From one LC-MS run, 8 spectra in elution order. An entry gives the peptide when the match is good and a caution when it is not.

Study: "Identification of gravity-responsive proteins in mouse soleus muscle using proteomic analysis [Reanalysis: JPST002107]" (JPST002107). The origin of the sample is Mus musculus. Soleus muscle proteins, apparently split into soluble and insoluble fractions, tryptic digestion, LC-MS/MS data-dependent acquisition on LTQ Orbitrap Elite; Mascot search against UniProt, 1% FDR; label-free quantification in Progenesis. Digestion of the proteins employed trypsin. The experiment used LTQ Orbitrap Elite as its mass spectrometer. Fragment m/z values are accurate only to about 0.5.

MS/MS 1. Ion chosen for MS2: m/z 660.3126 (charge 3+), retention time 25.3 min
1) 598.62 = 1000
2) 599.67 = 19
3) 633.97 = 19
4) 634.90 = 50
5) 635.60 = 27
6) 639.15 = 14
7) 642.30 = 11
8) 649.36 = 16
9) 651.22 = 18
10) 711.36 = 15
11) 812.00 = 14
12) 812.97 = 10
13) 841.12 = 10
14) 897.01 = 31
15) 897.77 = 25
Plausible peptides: no reliable match
Measured neutral mass: 1977.916 Da

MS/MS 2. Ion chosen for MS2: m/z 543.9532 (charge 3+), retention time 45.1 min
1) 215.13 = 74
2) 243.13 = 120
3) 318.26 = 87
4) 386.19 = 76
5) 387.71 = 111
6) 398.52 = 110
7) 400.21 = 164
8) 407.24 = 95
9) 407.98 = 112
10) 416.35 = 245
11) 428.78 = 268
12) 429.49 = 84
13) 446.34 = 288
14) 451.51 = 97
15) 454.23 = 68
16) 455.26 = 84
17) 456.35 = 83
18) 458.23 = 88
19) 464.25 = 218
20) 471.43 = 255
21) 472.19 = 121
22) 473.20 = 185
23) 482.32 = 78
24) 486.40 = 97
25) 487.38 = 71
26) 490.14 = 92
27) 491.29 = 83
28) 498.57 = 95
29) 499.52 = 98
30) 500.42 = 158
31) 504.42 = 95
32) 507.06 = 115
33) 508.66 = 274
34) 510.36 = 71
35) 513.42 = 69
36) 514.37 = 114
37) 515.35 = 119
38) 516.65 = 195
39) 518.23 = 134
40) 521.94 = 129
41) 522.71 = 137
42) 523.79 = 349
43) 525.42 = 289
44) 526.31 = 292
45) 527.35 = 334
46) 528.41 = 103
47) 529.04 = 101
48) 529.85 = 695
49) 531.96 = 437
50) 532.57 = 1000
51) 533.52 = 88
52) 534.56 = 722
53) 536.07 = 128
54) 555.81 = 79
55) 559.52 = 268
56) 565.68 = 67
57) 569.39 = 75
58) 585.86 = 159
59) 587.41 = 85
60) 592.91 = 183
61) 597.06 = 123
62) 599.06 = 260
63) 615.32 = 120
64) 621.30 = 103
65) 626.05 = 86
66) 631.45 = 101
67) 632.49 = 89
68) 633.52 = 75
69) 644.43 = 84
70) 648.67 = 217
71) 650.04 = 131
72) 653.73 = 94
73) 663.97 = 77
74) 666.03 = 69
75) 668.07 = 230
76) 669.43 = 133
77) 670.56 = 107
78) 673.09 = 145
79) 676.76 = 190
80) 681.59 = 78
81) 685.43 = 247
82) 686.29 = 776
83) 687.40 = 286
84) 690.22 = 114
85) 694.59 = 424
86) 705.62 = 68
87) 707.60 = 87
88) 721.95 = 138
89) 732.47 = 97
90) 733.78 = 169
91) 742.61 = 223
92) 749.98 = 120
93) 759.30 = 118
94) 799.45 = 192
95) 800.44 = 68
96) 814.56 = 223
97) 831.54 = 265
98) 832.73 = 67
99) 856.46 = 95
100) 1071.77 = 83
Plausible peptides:
1) IEDEQALGSQLQK(+43.01)K	0.90
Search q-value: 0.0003 | Measured neutral mass: 1628.838 Da | Residues whose order the peaks leave open: I1-E2, D3-Q5, S9-Q10
Marked peaks: 215.13 -> a2 | 243.13 -> b2 | 318.26 -> y2 | 400.21 -> b7++ | 416.35 -> y7++ | 428.78 -> b8++ | 446.34 -> y3 | 508.66 -> y9++ | 527.35 -> b10-H2O++ | 559.52 -> y4 | 592.91 -> b11++ | 615.32 -> b5 | 669.43 -> y5-H2O or b6-NH3 | 686.29 -> b6 | 694.59 -> y12++ | 742.61 -> b13++ | 799.45 -> b7 | 800.44 -> b7 isotope | 831.54 -> y7 | 832.73 -> y7 isotope | 856.46 -> b8

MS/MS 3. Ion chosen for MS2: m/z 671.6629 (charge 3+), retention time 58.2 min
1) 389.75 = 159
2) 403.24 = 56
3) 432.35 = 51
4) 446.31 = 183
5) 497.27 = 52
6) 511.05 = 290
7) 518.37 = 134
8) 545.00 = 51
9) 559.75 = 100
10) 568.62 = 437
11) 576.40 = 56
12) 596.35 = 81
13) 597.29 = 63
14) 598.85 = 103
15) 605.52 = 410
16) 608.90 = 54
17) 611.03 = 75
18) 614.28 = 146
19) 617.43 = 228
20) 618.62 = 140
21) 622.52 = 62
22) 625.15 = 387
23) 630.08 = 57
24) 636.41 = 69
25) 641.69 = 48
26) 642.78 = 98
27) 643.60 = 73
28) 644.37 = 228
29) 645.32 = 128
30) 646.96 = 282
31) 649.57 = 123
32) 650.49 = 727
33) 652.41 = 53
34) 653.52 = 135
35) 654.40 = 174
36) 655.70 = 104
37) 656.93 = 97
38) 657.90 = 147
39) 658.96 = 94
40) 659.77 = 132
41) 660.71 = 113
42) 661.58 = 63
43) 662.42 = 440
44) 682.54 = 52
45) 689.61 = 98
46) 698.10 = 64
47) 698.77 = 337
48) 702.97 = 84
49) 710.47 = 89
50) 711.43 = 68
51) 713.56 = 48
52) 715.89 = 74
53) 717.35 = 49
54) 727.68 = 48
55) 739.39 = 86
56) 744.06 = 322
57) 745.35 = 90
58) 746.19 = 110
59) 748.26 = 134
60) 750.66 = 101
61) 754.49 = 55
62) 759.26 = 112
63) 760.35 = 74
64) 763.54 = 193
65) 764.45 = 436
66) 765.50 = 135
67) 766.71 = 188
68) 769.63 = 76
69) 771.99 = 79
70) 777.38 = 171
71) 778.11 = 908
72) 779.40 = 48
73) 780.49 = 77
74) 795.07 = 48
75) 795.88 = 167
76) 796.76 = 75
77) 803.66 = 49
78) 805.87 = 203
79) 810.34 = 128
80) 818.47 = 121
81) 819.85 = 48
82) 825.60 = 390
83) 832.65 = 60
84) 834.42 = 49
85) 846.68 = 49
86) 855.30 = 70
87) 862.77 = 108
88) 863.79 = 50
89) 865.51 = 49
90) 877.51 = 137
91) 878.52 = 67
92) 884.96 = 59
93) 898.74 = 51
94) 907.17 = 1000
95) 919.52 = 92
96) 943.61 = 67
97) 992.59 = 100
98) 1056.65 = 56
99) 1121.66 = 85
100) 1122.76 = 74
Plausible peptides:
1) HRLQN(+0.98)EIEDLM(+15.99)VDVER	0.55
2) HRLQ(+0.98)NEIEDLM(+15.99)VDVER	0.30
Localization is not certain.
Measured neutral mass: 2011.967 Da
Marked peaks (first sequence): 403.24 -> y3 | 518.37 -> y4 | 568.62 -> b9++ | 617.43 -> y5 | 625.15 -> b10++ | 650.49 -> b5 | 682.54 -> y11++ | 698.77 -> b11++ | 764.45 -> y6 | 765.50 -> y6 isotope | 779.40 -> b6 | 805.87 -> b13++ | 877.51 -> y7 | 878.52 -> y7 isotope | 992.59 -> y8 | 1121.66 -> y9 | 1122.76 -> y9 isotope

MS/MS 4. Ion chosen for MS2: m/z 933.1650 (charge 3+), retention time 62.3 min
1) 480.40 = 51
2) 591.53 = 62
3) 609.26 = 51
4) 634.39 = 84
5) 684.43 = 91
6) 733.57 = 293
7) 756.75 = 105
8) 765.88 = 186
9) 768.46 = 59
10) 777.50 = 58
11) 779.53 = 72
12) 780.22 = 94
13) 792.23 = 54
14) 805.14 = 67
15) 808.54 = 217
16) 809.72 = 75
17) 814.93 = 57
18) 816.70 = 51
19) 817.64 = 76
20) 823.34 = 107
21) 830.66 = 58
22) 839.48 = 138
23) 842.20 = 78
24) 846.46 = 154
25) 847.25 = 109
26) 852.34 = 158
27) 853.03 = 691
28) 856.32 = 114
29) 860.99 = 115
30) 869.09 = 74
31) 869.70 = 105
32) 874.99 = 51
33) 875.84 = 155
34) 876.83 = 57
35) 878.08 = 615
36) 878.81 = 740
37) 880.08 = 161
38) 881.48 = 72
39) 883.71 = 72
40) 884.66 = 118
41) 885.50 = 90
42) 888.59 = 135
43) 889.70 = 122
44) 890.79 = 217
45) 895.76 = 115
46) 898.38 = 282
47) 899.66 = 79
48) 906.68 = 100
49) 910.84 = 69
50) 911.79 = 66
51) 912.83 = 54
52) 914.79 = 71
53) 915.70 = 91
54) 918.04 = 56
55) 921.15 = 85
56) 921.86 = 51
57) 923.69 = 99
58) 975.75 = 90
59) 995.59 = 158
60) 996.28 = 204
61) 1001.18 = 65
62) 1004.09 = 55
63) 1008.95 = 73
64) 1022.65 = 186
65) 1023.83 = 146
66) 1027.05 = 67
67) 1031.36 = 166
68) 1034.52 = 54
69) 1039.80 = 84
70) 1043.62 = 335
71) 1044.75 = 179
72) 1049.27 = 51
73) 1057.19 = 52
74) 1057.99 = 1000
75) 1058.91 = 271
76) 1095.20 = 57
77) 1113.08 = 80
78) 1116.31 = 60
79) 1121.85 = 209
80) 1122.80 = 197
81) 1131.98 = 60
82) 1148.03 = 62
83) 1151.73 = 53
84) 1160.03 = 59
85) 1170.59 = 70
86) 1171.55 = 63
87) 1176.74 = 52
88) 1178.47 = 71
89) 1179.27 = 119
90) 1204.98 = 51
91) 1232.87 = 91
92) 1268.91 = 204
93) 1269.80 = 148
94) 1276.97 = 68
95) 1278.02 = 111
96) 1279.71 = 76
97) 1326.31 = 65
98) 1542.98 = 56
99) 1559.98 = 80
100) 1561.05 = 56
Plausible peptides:
1) IEAQNKPFDAK(+14.02)SSVFVVDAKESFVK	0.80
Measured neutral mass: 2796.473 Da
Marked peaks: 480.40 -> y4 | 684.43 -> b6 or y12++ | 765.88 -> b14++ | 808.54 -> y7 | 809.72 -> y7 isotope | 878.08 -> y16++ | 884.66 -> b24+++ | 888.59 -> b16++ | 895.76 -> y24+++ | 923.69 -> y8 | 995.59 -> b18++ | 1022.65 -> y9 | 1023.83 -> y9 isotope | 1031.36 -> b19++ | 1043.62 -> b9 | 1044.75 -> b9 isotope | 1057.99 -> y19++ | 1095.20 -> b20++ | 1121.85 -> y20++ or y10 | 1268.91 -> y11 | 1269.80 -> y11 isotope | 1276.97 -> b23++ | 1326.31 -> b24++

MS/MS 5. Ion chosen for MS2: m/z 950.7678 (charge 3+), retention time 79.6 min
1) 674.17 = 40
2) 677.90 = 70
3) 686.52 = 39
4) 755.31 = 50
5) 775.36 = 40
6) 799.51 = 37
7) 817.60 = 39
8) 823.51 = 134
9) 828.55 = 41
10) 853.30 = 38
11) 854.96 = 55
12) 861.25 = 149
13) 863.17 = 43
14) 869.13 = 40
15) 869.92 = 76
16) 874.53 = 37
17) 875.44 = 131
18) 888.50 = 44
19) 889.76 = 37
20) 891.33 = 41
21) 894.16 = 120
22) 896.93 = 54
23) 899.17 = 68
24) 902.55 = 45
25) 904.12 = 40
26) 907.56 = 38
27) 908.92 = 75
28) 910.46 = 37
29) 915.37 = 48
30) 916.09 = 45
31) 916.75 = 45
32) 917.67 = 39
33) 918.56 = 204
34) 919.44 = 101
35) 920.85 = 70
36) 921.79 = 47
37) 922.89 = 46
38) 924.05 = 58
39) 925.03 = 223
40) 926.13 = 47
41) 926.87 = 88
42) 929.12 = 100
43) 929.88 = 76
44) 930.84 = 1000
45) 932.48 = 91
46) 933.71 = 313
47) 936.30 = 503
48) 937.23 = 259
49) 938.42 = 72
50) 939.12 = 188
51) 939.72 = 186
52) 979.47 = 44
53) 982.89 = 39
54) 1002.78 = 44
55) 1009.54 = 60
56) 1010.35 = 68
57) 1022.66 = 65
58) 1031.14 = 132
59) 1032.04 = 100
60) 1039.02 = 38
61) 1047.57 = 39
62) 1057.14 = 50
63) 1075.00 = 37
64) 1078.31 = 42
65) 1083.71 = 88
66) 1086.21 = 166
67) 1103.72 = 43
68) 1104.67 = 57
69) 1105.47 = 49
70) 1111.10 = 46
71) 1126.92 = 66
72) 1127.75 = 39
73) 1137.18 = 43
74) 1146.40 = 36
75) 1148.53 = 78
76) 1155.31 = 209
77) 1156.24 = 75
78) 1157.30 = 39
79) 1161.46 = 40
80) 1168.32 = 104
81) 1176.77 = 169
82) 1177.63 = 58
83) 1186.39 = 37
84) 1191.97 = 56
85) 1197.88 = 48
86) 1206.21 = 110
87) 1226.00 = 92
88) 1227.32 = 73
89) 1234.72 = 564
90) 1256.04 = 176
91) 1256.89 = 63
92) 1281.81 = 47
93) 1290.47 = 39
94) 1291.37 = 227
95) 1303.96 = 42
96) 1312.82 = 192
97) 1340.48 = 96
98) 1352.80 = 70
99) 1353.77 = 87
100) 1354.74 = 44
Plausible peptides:
1) QVIGTGSFFPK(+43.01)GEDFYC(+57.02)VTC(+57.02)HETK	0.25
2) (+43.01)-QVIGTGSFFPKGEDFYC(+57.02)VTC(+57.02)HETK	0.05
Localization is not certain.
Measured neutral mass: 2849.282 Da
Marked peaks (first sequence): 775.36 -> y6 | 823.51 -> y13++ | 875.44 -> y22+++ | 1031.14 -> y16++ | 1176.77 -> y19++ | 1256.04 -> y21++

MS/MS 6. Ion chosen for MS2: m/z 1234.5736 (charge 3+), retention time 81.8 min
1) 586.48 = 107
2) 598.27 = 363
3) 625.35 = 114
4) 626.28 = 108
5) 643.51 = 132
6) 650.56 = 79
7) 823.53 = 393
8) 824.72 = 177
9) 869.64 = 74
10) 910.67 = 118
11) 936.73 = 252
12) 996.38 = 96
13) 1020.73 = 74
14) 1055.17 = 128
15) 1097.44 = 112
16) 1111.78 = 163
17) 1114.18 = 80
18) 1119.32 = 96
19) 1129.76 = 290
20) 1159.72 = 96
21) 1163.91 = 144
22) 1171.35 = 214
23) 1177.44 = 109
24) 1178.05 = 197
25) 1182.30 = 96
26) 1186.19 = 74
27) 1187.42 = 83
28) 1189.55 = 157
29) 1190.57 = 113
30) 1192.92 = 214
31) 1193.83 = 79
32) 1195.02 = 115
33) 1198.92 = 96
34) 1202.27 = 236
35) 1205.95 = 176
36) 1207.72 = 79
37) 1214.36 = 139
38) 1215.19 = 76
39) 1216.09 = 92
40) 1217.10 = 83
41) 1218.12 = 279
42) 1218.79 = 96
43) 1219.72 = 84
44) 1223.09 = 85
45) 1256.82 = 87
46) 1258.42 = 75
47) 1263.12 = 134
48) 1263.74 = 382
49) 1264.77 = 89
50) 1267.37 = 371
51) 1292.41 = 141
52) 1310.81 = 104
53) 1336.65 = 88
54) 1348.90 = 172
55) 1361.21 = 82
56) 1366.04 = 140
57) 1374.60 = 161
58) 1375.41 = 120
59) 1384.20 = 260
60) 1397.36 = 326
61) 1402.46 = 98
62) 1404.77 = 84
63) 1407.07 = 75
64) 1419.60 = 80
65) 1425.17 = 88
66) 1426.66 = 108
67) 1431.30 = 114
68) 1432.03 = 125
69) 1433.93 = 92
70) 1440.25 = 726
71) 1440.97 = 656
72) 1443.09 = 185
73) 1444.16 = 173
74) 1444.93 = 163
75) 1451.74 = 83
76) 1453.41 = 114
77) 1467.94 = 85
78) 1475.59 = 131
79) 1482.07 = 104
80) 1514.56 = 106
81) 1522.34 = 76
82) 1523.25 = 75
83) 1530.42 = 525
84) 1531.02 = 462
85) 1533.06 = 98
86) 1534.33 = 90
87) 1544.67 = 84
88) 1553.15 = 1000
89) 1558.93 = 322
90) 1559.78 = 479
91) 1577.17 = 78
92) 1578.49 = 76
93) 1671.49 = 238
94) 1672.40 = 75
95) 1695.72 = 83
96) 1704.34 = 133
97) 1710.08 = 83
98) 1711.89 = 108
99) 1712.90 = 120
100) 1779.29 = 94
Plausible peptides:
1) TGDSGPAGP(+15.99)PGPP(+15.99)GPP(+15.99)GP(+15.99)PGPPSGGYDFSFLPQPPQEK	0.25
2) TGDSGPAGP(+15.99)P(+15.99)GPPGPP(+15.99)GP(+15.99)PGPPSGGYDFSFLPQPPQEK	0.05
Localization is not certain.
Measured neutral mass: 3700.699 Da
Marked peaks (first sequence): 598.27 -> y5 | 625.35 -> b8-H2O | 823.53 -> y7 | 824.72 -> y7 isotope | 1129.76 -> y21++ | 1177.44 -> b14 | 1263.12 -> y24++ | 1425.17 -> y28++ | 1426.66 -> b17-H2O | 1440.25 -> b31++ | 1530.42 -> y30++ | 1553.15 -> b33++ | 1558.93 -> y31++ | 1671.49 -> y34++ | 1711.89 -> b20 | 1712.90 -> b20 isotope

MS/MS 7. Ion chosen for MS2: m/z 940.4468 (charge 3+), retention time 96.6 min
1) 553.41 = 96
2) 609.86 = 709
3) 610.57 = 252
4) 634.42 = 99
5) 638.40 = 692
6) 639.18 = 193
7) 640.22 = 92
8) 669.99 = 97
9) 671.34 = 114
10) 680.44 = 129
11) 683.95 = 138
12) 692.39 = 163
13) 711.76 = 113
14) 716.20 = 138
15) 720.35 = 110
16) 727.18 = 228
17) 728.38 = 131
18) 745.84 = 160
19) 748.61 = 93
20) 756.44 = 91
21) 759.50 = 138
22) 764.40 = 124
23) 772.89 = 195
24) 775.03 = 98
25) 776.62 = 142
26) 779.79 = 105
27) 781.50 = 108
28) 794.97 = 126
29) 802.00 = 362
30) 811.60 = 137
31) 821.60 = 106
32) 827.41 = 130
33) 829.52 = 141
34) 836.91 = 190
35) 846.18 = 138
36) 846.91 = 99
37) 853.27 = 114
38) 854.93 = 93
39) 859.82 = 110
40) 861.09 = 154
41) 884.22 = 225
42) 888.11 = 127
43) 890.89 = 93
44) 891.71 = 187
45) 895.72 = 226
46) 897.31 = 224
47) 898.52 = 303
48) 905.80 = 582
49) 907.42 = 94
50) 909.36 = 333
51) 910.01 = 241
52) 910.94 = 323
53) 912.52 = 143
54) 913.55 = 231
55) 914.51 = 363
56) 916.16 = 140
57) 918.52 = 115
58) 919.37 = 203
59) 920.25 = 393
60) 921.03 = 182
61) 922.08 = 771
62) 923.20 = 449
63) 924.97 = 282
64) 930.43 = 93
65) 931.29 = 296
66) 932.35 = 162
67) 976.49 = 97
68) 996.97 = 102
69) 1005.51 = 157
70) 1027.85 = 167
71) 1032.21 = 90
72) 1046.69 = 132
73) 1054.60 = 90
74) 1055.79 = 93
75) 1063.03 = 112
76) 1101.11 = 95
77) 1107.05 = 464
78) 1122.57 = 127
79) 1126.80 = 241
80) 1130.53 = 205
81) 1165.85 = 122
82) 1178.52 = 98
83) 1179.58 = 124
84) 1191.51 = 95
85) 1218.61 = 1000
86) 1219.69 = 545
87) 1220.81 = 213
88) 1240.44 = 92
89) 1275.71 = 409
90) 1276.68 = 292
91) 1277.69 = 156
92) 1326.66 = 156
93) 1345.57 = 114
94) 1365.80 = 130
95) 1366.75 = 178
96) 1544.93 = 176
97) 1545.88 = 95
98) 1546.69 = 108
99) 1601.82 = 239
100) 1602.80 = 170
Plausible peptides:
1) FSKEEIDQMFAAFPPD(+57.02)VTGNLDYK	0.30
Measured neutral mass: 2818.319 Da
Marked peaks: 638.40 -> y11++ | 711.76 -> y12++ | 772.89 -> b13++ | 821.60 -> b14++ | 909.36 -> y8 | 922.08 -> y16++ | 1005.51 -> b17++ | 1178.52 -> y10 | 1275.71 -> y11 | 1276.68 -> y11 isotope | 1326.66 -> b11

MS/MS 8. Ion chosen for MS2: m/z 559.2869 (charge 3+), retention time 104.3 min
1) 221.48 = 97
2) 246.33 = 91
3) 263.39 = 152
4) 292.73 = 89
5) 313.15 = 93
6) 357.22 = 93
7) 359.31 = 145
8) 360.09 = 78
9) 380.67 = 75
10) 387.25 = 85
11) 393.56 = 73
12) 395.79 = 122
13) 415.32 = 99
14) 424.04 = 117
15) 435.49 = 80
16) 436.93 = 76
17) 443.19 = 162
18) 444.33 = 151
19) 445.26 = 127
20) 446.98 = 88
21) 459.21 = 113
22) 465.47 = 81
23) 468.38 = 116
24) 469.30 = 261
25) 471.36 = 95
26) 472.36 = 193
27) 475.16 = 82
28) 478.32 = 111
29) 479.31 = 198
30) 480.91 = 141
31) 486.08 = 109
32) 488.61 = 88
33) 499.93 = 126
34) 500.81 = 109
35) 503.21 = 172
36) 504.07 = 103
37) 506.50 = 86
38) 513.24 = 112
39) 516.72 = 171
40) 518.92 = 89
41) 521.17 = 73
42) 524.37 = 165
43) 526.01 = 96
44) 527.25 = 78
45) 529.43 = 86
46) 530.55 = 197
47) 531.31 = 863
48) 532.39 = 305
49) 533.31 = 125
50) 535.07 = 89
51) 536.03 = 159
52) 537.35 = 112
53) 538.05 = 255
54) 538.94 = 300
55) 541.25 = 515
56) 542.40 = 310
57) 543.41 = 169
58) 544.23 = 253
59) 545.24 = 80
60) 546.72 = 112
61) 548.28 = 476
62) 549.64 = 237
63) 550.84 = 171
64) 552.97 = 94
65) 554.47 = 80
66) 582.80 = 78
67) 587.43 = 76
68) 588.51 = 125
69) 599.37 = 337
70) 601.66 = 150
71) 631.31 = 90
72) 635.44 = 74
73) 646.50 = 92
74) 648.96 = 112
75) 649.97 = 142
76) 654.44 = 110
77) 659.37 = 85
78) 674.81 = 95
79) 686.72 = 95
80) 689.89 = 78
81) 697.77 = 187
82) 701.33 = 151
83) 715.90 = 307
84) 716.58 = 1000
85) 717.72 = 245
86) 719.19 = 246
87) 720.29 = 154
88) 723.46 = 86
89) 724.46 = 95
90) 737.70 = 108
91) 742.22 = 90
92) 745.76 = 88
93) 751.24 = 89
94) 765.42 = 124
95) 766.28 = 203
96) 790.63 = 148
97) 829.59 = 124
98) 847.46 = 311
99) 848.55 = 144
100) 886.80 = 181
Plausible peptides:
1) N(+0.98)LTEEMAGLDEIIVK	0.95
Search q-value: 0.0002 | Measured neutral mass: 1674.839 Da | Residues whose order the peaks leave open: N1-L2, T3-E4, E5-A7, D10-E11
Marked peaks: 246.33 -> y2 | 359.31 -> y3 | 395.79 -> b7++ | 415.32 -> y7++ or b8-H2O++ | 459.21 -> b4 | 472.36 -> y4 | 480.91 -> b9++ | 659.37 -> b12++ | 715.90 -> b13++ | 716.58 -> y6 | 717.72 -> y6 isotope | 724.46 -> y13++ | 765.42 -> b14++ | 829.59 -> y7 | 847.46 -> b8 | 848.55 -> b8 isotope